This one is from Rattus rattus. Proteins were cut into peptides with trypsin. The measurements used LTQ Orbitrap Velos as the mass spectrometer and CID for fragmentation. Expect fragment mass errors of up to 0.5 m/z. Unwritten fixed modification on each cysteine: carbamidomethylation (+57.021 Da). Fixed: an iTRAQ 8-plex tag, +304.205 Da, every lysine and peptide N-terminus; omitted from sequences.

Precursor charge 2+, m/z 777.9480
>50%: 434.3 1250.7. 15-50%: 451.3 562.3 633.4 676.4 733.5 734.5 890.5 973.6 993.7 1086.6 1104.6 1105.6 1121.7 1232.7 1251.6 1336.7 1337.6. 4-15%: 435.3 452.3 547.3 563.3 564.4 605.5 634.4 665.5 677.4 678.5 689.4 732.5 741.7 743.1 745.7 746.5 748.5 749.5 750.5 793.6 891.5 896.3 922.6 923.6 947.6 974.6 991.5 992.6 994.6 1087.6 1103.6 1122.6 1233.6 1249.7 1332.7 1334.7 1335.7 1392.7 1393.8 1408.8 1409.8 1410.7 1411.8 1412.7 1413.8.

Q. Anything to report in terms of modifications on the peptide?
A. The answer is no.

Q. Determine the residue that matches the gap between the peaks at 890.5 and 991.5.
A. Subtraction gives 101.0, which matches the residue mass of threonine (T) (101.0).

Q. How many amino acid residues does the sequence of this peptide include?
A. A total of 8 residues.

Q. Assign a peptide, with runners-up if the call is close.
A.
#1 EQAEQTLK (confidence 0.99)

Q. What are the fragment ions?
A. [(451.3, "y1"), (564.4, "y2"), (665.5, "y3"), (793.6, "y4"), (922.6, "y5"), (993.7, "y6"), (1121.7, "y7"), (434.3, "b1"), (562.3, "b2"), (633.4, "b3"), (890.5, "b5"), (991.5, "b6"), (1104.6, "b7"), (1103.6, "y7-H2O"), (973.6, "b6-H2O"), (1086.6, "b7-H2O"), (605.5, "a3"), (435.3, "b1 isotope"), (452.3, "y1 isotope"), (563.3, "b2 isotope"), (634.4, "b3 isotope"), (891.5, "b5 isotope"), (923.6, "y5 isotope"), (974.6, "b6-H2O isotope"), (992.6, "b6 isotope"), (994.6, "y6 isotope"), (1105.6, "b7 isotope"), (1122.6, "y7 isotope")]

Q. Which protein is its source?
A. Dachshund family transcription factor 1 (Dach1, F1M0Y6, Rattus norvegicus), residues 695 to 702 (not unique: other genes encoding it, 1).

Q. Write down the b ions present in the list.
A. b1, b2, b3, b5, b6 and b7.

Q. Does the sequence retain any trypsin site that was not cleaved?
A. No site was missed.

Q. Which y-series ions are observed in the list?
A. y1, y2, y3, y4, y5, y6 and y7.